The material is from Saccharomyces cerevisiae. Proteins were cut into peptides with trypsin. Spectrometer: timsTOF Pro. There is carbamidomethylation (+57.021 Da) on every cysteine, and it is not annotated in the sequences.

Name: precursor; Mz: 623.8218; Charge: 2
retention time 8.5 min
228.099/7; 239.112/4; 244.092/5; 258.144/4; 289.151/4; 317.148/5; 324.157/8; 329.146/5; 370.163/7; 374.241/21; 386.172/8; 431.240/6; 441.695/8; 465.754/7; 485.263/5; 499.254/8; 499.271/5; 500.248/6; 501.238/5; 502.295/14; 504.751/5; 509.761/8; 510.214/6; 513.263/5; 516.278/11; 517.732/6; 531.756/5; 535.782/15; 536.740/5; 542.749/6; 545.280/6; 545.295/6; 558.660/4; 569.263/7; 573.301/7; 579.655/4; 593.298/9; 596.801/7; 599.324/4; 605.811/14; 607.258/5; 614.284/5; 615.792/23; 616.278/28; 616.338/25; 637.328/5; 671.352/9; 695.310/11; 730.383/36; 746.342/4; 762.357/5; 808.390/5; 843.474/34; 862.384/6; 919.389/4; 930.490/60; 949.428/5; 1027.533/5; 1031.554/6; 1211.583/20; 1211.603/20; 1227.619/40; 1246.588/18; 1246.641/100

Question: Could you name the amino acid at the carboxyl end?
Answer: It is lysine (K).

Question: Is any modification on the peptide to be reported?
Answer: No modification to report.

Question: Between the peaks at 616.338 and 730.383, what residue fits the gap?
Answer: The residue matching the gap of 114.045 is asparagine (N), residue mass 114.043.

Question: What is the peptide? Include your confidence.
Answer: TGGTSINNQLNK
Assignment confidence: near certain

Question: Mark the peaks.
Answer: a_4 = 289.151 | b_4 = 317.148 | y_3 = 374.241 | b_5-H2O = 386.172 | y_8++ = 465.754 | y_4-NH3 = 485.263 | b_6-H2O = 499.254 | y_4 = 502.295 | y_9++ = 516.278 | y_10-H2O++ = 535.782 | y_11++ = 573.301 | y_5-NH3 = 599.324 | b_7-NH3 = 614.284 | y_5 = 616.338 | y_6 = 730.383 | y_7 = 843.474 | y_8 = 930.490 | y_9 = 1031.554 | precursor = 1246.641

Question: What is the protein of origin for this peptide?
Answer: Transcription initiation factor TFIID subunit 11 (TAF11, Q04226), residues 52 to 63.